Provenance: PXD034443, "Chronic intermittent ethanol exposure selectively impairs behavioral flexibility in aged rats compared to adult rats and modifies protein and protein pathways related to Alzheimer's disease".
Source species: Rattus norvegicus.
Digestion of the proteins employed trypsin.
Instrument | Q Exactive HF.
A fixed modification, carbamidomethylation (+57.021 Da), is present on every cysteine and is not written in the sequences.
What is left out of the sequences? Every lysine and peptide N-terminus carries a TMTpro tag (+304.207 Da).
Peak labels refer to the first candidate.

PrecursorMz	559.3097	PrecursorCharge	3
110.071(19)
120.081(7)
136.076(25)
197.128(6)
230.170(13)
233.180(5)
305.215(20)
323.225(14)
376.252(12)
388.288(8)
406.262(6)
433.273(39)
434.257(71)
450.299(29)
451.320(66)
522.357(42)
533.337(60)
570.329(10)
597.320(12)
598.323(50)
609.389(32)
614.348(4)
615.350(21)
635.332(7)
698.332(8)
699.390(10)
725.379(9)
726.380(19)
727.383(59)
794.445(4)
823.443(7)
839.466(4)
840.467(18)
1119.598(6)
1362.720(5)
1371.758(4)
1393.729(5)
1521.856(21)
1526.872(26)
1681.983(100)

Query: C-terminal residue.
That is lysine (K).

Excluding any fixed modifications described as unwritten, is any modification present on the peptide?
No, none.

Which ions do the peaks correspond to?
451.320	y1
522.357	y2
609.389	y3
434.257	b1
597.320	b2
725.379	b3
406.262	a1
136.076	imm Y
305.215	whole tag

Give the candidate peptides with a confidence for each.
#1 EYQLNDSAK: near certain, 99%

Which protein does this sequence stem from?
Guanine nucleotide-binding protein G(o) subunit alpha (Gnao1, P59215), residues 146 to 154.

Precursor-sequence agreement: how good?
Calculation gives m/z 559.3097, hence an error of -0.1 ppm.

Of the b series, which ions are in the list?
b1, b2 and b3.